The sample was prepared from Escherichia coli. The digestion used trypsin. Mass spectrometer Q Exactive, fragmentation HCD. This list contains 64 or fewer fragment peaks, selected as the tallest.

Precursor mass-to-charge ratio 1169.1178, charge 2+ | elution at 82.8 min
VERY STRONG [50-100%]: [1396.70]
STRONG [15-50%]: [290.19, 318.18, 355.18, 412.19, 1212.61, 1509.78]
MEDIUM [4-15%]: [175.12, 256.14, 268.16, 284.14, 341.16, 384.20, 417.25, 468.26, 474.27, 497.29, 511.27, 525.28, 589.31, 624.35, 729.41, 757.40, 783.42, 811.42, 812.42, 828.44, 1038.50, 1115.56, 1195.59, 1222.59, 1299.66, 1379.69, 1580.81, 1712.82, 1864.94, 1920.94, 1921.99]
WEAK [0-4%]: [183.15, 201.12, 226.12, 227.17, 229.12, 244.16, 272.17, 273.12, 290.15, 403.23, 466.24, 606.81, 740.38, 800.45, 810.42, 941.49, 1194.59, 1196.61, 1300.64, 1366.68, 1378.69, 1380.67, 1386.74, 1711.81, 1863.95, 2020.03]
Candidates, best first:
* (+57.02)-LFVGPWALPSPPWGSVWLDR, moderate, 70%
Fragment matches: y(1) (175.12) | y(3) (403.23) | y(4) (589.31) | y(9) (1115.56) | y(10) (1212.61) | y(10)++ (606.81) | y(11) (1299.66) | y(12) (1396.70) | y(13) (1509.78) | y(14) (1580.81) | y(16) (1863.95) | y(18) (2020.03) | b(2) (318.18) | b(3) (417.25) | b(4) (474.27) | b(6) (757.40) | b(7) (828.44) | y(2)-NH3 (273.12) | y(10)-H2O (1194.59) | y(10)-NH3 (1195.59) | y(12)-H2O (1378.69) | b(7)-H2O (810.42) | a(2) (290.19) | a(6) (729.41) | a(7) (800.45) | LD-CO internal (201.12) | LD internal (229.12) | PW-CO internal (256.14) | PW internal (284.14) | GPW internal (341.16) | PWA internal (355.18) | GPWA internal (412.19) | PWAL internal (468.26) | y(12)-H2O iso1 (1379.69)